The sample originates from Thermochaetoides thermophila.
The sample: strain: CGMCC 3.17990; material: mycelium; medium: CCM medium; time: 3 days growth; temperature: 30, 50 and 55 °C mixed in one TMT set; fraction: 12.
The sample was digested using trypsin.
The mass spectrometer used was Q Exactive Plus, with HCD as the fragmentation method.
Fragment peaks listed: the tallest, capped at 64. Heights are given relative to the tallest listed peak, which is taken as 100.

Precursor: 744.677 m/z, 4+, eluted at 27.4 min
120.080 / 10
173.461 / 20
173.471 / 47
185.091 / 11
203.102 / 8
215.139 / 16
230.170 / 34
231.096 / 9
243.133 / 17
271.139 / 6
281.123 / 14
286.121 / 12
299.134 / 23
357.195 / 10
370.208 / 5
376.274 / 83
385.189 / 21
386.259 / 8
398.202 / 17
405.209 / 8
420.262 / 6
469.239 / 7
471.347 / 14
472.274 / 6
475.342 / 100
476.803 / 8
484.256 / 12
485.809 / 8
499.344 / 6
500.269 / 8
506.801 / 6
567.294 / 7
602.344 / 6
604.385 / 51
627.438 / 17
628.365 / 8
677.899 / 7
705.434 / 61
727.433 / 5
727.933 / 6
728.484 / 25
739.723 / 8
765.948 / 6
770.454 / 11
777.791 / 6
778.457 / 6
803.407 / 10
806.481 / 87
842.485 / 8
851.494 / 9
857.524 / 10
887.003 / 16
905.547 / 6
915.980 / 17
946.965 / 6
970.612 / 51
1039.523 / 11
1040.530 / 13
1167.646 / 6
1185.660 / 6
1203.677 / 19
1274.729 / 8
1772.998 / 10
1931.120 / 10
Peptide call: IETGVLK[TMT6plex]PGMVVTFAPSNVTTEVK[TMT6plex]
Reliability: confident
Other possibilities: none found
PTMs: a TMT 6/10/11-plex tag on K7 and a TMT 6/10/11-plex tag on K24
Theoretical neutral mass: 2974.6819 Da
Share of listed intensity explained: 74%
Backbone bonds with an ion: 14 of 23
Residues the ladder does not order: I1-E2, T3-V5, L6-K7, P8-M10, T13-F14, P16-N18
Fragment ions: y2 (475.342) | y5 (806.481) | y1 (376.274) | y4 (705.434) | b7 (970.612) | y3 (604.385) | cleaved tag (230.170) | int. PSN (299.134) | int. PGMV (385.189) | y9 (1203.677) | int. GVLK[TMT6plex] (627.438) | b2 (243.133) | int. PSNV (398.202) | a2 (215.139) | b15^2 (887.003) | int. LK[TMT6plex] (471.347) | int. PSN-H2O (281.123) | int. PGMVV (484.256) | int. PGM (286.121) | int. PS (185.091) | immonium F (120.080) | b15 (1772.998) | b14^2 (851.494) | int. ET (231.096) | b5 (500.269) | int. TT (203.102) | b7-H2O^2 (476.803) | b14-H2O^2 (842.485) | b10^2 (628.365) | b7^2 (485.809) | b11^2 (677.899) | y6 (905.547) | b12^2+i (727.933) | y9-H2O (1185.660) | y9^2 (602.344) | a5 (472.274) | b12^2 (727.433)